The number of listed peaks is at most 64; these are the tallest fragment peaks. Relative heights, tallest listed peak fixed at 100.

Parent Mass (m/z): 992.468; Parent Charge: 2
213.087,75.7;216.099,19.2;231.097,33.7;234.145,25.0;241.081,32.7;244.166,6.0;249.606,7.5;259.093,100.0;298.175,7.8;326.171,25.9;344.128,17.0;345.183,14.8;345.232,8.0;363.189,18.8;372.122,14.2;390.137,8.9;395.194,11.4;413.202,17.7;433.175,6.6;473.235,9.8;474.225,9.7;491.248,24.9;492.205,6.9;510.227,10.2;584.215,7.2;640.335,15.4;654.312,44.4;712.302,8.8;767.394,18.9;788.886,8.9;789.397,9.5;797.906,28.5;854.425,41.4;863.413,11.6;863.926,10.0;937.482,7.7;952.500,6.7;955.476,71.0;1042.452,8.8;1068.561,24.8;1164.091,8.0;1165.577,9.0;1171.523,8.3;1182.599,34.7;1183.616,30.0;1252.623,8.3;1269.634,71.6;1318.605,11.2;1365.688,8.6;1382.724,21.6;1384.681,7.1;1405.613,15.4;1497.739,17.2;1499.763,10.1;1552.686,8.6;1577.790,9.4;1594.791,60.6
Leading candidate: EEMPDLSNLTSLYQESK [0.99]
Modified residues: none | Monoisotopic mass: 1982.9143 Da | Share of listed intensity explained: 80% | Bond coverage: 14 of 16 | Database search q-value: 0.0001 | Measured neutral mass: 1982.921 Da | Order taken from the database: S16-K17
Labelled peaks:
* 213.087 = internal-PD
* 231.097 = a2
* 234.145 = y2
* 241.081 = b2-H2O
* 259.093 = b2
* 326.171 = internal-PDL
* 344.128 = internal-MPD
* 345.183 = y3-H2O
* 363.189 = y3
* 372.122 = b3-H2O
* 390.137 = b3
* 413.202 = internal-PDLS
* 473.235 = y4-H2O
* 474.225 = y4-NH3
* 491.248 = y4
* 640.335 = internal-PDLSNL
* 654.312 = y5
* 767.394 = y6
* 788.886 = y14-H2O++
* 789.397 = y14-NH3++
* 797.906 = y14++
* 854.425 = y7
* 863.413 = y15++
* 955.476 = y8
* 1068.561 = y9
* 1165.577 = y10-NH3
* 1182.599 = y10
* 1252.623 = y11-NH3
* 1269.634 = y11
* 1365.688 = y12-NH3
* 1382.724 = y12
* 1497.739 = y13
* 1577.790 = y14-NH3
* 1594.791 = y14

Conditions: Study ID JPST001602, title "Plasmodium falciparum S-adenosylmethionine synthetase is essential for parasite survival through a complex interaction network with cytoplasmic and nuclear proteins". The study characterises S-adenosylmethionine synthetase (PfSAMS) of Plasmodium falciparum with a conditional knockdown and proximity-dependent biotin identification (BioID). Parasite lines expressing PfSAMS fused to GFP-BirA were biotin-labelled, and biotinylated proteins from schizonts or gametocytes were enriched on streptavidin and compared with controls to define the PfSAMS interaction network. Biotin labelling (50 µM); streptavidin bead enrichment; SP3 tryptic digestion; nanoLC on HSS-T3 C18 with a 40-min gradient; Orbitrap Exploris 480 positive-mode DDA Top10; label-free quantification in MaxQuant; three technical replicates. Experimental condition: organism: Plasmodium falciparum; strain: NF54; extract: streptavidin pull-down of biotinylated proteins; method: nanoLC-MS/MS Orbitrap Exploris 480 DDA positive mode. Proteins were subjected to digestion with trypsin. Peptide fragmentation: HCD.